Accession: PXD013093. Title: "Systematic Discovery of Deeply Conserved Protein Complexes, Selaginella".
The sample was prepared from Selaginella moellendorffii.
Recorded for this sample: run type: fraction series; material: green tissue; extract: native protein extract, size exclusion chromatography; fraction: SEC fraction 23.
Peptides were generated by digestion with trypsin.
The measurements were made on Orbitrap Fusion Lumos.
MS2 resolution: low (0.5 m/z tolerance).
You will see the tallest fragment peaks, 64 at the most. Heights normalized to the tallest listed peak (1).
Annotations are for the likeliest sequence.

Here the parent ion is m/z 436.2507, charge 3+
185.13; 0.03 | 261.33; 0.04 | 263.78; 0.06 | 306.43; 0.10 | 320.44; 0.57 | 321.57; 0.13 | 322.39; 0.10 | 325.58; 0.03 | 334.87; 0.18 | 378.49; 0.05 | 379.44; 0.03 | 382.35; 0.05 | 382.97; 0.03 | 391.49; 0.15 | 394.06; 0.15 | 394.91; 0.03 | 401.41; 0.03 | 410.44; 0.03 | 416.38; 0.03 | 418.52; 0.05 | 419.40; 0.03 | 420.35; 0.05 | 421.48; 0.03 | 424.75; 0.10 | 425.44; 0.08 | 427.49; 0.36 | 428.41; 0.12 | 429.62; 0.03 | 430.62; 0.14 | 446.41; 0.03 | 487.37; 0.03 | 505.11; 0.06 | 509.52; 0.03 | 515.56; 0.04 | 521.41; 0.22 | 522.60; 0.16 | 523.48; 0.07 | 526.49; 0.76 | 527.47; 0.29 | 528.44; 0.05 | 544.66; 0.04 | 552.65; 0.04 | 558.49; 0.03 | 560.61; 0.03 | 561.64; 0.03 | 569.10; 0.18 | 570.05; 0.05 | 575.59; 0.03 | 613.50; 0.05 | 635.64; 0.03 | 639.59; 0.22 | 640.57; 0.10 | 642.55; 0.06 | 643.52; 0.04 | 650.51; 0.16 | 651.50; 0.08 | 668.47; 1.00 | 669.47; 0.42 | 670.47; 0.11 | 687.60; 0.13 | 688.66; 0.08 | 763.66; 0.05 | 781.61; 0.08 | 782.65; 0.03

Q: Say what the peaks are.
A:
mz,ion
420.35,y4
521.41,y5 +T
668.47,y6 +F
334.87,y6 2+
781.61,y7 +L
391.49,y7 2+
427.49,b4
526.49,b5 +V
639.59,b6 +L
320.44,b6 2+
394.06,b7 2+ +F
430.62,p-H2O 3+
428.41,b4 isotope
527.47,b5 isotope
640.57,b6 isotope
669.47,y6 isotope
782.65,y7 isotope

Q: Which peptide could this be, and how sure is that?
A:
1. KGLQVLFTDGTK [99%]

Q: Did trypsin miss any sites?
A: 1, after K1.

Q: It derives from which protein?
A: long-chain-alcohol oxidase (SELMODRAFT_116855, D8SH84), residues 340 to 351 (other genes whose proteins hold it: 2).

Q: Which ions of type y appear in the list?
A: y4, y5, y6 and y7.